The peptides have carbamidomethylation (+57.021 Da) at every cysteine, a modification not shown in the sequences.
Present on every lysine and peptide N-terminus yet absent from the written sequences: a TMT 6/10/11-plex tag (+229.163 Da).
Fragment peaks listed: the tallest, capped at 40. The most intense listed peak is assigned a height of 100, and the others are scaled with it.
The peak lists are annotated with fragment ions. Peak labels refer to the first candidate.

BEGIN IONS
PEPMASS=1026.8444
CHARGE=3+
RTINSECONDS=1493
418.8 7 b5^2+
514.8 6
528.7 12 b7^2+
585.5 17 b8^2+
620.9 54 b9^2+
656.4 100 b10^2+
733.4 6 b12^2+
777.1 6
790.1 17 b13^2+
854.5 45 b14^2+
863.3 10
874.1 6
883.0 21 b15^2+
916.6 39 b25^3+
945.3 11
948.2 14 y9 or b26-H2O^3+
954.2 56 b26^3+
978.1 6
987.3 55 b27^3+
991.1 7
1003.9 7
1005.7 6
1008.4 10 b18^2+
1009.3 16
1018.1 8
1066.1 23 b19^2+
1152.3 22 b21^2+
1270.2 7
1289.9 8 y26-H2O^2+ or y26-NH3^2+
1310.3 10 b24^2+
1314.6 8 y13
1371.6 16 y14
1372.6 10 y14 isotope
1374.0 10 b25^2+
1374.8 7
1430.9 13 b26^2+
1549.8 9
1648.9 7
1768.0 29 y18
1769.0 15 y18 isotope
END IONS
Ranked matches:
1. RPSHEGYLAAPGLEGPGPDGDGQMQLVT (prob. 99%)
Chemical formula: C130[13C]4H209N36[15N]O44S
Monoisotopic mass: 3077.5079 Da
Precursor mass error: +1.1 ppm
Share of listed intensity explained: 84%
Source protein: Adhesion G protein-coupled receptor L1 (ADGRL1, O94910)
Residues: 1445-1472
Precursor neutral mass: 3077.511 Da
Specificity: one end was not made by the enzyme
Order not shown by the fragments: R1-E5, G6-Y7, P11-G12, P16-P18, G20-D21, G22-M24

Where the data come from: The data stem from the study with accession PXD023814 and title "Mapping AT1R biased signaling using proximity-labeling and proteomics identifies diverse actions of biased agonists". Organism of origin: Homo sapiens. Experimental condition: material: cells (streptavidin-enriched proximity-labeled proteins); genotype: doxycycline-inducible AT1R-APEX overexpression; extract: biotin-streptavidin enrichment; method: TMT multiplexed labeling, Orbitrap. Protease used: trypsin. Which fragmentation method? CID. Fragment m/z values are accurate only to about 0.5.